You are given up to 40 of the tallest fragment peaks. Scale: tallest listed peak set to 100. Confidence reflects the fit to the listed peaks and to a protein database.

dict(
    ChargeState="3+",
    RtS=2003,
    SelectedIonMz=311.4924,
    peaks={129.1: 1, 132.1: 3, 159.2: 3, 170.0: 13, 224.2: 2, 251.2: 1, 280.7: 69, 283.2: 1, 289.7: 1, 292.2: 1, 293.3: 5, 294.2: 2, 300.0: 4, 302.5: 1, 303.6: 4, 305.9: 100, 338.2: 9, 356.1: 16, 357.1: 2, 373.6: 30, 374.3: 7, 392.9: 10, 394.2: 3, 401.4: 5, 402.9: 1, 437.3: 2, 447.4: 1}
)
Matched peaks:
280.7: y4^2
305.9: precursor-H2O^3
338.2: y5^2
356.1: b3-NH3
357.1: b3-NH3 13C
373.6: y6^2
Candidate: WADLHYK - 90%
Formula: C45H61N11O11
Calculated monoisotopic mass: 931.4552 Da
Precursor mass error: +0.2 ppm
Matched intensity: 75%
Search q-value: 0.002
Measured neutral mass: 931.455 Da

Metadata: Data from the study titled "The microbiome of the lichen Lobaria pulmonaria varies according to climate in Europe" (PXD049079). Conditions of this sample: organism: Lobaria pulmonaria; material: lichen thallus; extract: SDS-PAGE gel band tryptic digest. Protein cleavage by trypsin. Tandem mass spectra were obtained on LTQ Orbitrap Elite by means of CID fragmentation. Expect fragment mass errors of up to 0.5 m/z.